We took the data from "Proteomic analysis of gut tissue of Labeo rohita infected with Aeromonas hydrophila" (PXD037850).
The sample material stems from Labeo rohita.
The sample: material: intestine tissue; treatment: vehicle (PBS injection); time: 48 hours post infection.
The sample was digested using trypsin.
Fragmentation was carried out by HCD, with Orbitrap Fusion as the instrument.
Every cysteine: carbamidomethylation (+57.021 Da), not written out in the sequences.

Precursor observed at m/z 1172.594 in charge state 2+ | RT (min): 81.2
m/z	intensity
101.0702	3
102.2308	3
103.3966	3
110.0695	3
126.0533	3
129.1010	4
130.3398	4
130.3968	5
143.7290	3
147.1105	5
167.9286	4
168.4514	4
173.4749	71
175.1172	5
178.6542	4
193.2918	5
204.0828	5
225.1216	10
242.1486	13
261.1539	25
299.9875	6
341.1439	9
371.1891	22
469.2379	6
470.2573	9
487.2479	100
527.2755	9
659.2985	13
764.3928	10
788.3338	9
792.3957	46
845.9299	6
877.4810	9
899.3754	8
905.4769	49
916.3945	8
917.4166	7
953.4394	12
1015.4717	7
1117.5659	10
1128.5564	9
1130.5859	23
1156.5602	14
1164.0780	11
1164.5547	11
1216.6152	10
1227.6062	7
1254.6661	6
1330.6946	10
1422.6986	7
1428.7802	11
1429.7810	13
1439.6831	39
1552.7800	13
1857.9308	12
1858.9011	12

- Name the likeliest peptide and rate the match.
  [Acetyl]-SIQVGQHLPDVLVQEGDPENK
Confidence: 99%

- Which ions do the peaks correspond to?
  y4+ (487.2479) | b8+ (905.4769) | b7+ (792.3957) | y13+ (1439.6831) | y2+ (261.1539) | b3+ (371.1891) | y14+ (1552.7800) | y6+ (659.2985) | b13+ isotope (1429.7810) | internal IQ (242.1486) | b17+ (1857.9308) | b13+ (1428.7802) | precursor-NH3++ (1164.0780) | b10+ (1117.5659) | b2-H2O+ (225.1216) | b11+ (1216.6152) | y10+ (1128.5564) | b5+ (527.2755) | y7+ (788.3338) | internal PEN (341.1439) | a8+ (877.4810) | b4+ (470.2573) | y8-NH3+ (899.3754) | y8+ (916.3945) | y11+ (1227.6062) | y9+ (1015.4717) | y13-NH3+ (1422.6986) | y4-H2O+ (469.2379) | y1+ (147.1105) | y1-H2O+ (129.1010) | imm. H (110.0695) | imm. Q (101.0702)